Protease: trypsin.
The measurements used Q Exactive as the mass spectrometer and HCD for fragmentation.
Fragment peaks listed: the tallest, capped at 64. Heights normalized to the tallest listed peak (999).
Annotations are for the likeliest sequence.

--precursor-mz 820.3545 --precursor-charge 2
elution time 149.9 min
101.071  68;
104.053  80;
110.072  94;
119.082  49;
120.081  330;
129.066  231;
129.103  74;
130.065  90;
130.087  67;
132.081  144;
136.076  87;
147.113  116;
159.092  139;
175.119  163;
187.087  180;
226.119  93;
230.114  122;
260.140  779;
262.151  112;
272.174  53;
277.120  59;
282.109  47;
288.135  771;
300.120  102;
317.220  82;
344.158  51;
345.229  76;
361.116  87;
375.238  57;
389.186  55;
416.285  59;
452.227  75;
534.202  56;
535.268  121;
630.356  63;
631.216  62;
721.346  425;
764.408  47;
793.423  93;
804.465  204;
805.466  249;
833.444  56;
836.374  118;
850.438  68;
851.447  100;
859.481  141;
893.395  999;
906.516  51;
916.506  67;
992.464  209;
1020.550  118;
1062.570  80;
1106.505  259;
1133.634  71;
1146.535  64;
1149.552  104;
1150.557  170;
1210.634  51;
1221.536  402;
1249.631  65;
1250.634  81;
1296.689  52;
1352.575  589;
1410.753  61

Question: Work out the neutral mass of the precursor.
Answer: By the relation M = (m/z − 1.00728) × 2, M is 1638.694 Da.

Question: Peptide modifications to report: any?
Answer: Yes, the peptide has carbamidomethylation on C10.

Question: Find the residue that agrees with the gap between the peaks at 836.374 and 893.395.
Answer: Gap: 57.021 | Match: glycine (G) | Residue mass: 57.021

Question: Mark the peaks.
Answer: 175.119 y_1, 262.151 y_2, 375.238 y_3, 535.268 y_4, 721.346 y_5, 836.374 y_6, 893.395 y_7, 992.464 y_8, 1106.505 y_9, 1221.536 y_10, 1352.575 y_11, 288.135 b_2, 534.202 b_4, 631.216 b_5-NH3, 260.140 a_2, 361.116 internal MDN, 104.053 M immonium, 159.092 W immonium

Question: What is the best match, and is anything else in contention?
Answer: TWMDNVGDWC(cam)LSR (99%)

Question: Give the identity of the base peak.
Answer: It is y_7 at m/z 893.395: the last 7 residues (GDWCLSR), charge 1+.

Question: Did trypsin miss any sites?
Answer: None.

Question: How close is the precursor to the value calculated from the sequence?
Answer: Compared with the calculated m/z (820.3532), the error amounts to +1.6 ppm.